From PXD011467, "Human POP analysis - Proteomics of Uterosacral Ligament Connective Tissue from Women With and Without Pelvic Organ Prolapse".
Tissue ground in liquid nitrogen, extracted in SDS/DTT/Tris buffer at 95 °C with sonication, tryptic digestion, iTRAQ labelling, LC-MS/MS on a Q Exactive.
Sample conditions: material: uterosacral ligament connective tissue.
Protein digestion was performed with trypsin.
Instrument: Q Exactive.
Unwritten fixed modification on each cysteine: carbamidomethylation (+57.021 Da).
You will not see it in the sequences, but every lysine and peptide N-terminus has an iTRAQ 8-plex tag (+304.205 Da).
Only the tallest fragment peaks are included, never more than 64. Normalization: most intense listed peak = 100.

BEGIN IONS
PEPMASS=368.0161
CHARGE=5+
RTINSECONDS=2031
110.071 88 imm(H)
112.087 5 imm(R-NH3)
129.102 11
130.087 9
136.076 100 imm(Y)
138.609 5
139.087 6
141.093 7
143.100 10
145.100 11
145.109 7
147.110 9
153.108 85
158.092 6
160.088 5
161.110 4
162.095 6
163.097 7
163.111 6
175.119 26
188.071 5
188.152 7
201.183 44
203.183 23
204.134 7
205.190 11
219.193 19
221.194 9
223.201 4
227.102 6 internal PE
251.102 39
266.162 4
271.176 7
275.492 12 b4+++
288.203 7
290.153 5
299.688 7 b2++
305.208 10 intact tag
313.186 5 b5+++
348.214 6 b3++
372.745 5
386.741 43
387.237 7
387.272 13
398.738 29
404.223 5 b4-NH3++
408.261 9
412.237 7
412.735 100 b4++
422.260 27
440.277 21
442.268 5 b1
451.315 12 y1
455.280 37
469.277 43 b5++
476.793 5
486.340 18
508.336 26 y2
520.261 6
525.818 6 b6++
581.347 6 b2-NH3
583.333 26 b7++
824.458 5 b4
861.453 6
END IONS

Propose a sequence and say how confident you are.
1. HRPELIDYGK	99%

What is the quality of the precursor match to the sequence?
The calculated m/z equals 368.0176; accordingly, the error equals -4.0 ppm.

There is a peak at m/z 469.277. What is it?
The signal at m/z 469.277 corresponds to b5++, namely the first 5 residues (HRPEL), charge 2+.